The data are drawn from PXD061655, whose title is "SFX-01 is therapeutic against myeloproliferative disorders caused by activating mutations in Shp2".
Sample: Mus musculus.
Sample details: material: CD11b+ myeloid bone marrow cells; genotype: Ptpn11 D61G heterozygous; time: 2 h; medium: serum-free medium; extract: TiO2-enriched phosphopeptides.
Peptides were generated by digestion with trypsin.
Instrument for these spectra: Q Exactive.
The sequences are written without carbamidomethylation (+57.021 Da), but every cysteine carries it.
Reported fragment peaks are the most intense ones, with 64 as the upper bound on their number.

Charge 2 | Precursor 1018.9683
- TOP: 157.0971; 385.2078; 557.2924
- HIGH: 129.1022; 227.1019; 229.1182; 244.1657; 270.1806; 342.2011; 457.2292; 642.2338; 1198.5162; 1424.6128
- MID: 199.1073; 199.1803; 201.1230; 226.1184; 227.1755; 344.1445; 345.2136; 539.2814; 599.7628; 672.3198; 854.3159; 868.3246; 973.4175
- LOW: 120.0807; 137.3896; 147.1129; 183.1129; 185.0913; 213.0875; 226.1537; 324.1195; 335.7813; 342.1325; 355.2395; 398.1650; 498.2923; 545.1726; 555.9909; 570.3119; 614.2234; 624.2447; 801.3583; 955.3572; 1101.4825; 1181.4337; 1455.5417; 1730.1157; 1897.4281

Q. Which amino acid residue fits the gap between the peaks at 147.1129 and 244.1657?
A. The gap equals 97.0528 and corresponds to proline (P), which has a residue mass of 97.0528.

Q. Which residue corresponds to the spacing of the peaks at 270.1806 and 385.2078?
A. Gap of 115.0272 observed, consistent with residue mass 115.0269 for aspartate (D).

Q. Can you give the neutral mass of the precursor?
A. 2035.922 Da, which is the difference m/z − 1.00728 multiplied by 2.

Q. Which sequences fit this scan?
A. (carb)-LLDLDPEPQGDEDPDTPK
Confidence: fairly high, 90%
Also possible: n/a

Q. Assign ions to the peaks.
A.
129.1022	a1
147.1129	y1
157.0971	b1
185.0913	DP-28 internal
199.1073	TP internal
201.1230	LD-28 internal
213.0875	DP internal
226.1184	PQ internal
226.1537	y2-18
227.1019	PE internal
229.1182	LD internal
244.1657	y2
270.1806	b2
342.2011	LDL internal
344.1445	DLD internal
345.2136	y3
385.2078	b3
398.1650	PQGD internal
457.2292	LDLD internal
498.2923	b4
539.2814	y5-18
557.2924	y5
599.7628	y11^2+
642.2338	PQGDED internal
672.3198	y6
801.3583	y7
973.4175	y9
1198.5162	y11
1424.6128	y13

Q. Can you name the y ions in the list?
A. y1, y2, y3, y5, y6, y7, y9, y11 and y13.